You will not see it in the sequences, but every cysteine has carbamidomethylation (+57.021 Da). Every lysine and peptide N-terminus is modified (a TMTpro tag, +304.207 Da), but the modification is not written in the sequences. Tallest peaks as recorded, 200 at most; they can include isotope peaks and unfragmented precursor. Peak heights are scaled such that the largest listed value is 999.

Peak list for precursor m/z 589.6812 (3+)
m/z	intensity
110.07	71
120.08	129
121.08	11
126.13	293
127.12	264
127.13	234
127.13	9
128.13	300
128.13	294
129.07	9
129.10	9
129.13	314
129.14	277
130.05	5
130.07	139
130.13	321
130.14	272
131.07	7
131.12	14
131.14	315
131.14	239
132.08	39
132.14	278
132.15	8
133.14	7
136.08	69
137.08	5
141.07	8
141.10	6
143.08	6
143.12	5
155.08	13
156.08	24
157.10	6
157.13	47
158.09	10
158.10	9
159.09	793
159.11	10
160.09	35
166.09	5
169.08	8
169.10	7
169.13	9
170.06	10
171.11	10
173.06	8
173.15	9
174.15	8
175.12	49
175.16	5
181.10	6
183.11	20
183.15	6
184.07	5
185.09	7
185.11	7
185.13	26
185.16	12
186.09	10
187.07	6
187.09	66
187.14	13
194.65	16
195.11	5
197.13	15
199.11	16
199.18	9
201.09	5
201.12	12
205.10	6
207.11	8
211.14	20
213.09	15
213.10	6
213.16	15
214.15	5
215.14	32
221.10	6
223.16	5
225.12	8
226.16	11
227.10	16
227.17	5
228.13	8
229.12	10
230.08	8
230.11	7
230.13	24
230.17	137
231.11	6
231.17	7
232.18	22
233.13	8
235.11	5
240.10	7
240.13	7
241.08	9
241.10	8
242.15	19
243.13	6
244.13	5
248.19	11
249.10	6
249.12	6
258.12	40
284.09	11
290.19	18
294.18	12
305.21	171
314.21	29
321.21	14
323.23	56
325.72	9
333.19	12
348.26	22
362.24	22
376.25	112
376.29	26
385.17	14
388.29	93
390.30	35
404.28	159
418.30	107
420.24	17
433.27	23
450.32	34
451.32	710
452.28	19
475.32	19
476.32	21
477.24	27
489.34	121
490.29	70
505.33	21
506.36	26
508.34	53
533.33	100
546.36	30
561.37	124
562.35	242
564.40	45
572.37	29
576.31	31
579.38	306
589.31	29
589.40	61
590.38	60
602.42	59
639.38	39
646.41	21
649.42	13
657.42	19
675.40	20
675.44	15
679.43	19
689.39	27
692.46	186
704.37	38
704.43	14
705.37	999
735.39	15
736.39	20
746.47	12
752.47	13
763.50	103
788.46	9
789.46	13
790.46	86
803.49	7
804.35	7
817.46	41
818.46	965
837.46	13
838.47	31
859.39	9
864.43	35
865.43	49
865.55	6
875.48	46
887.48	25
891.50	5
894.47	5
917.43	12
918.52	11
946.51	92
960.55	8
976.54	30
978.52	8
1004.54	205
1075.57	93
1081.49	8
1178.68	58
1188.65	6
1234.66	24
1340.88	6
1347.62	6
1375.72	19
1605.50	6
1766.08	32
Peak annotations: 126.13 reporter ion, 127.12 reporter ion, 127.13 reporter ion, 127.13 reporter ion, 128.13 reporter ion, 128.13 reporter ion, 129.13 reporter ion, 129.14 reporter ion, 130.13 reporter ion, 130.14 reporter ion, 131.14 reporter ion, 131.14 reporter ion, 132.14 reporter ion, 132.15 reporter ion, 133.14 reporter ion, 157.13 internal-AL-CO, 159.09 immonium W, 160.09 immonium W M+1, 173.06 internal-GD, 185.13 internal-AL, 187.07 internal-EG, 201.12 internal-DI-CO, 214.15 internal-LQ-CO, 226.16 y1²⁺, 229.12 internal-DI, 230.13 internal-WA-CO, 242.15 internal-LQ, 258.12 internal-WA, 290.19 y2²⁺, 305.21 intact tag, 376.29 a1, 404.28 b1, 451.32 y1, 505.33 a2, 533.33 b2, 561.37 y2-H2O, 562.35 a3, 579.38 y2, 675.44 y3-NH3, 692.46 y3, 705.37 b4, 746.47 y4-NH3, 763.50 y4, 790.46 a5, 818.46 b5, 976.54 a6, 1004.54 b6, 1075.57 b7, 1188.65 b8
Putative peptide: VEGDIWALQK
ID confidence: 0.99
Calculated mass: 1766.0224 Da
Precursor error: -0.3 ppm
Matched intensity: 72%
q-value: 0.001
Measured neutral mass: 1766.022 Da
Residues the ladder does not order: G3-D4

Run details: Organism(s): Mus musculus. Sample conditions: material: chondrocytes; extract: total protein (unenriched); fraction: 07. Protein digestion was performed with trypsin. Acquisition instrument: Orbitrap Fusion Lumos.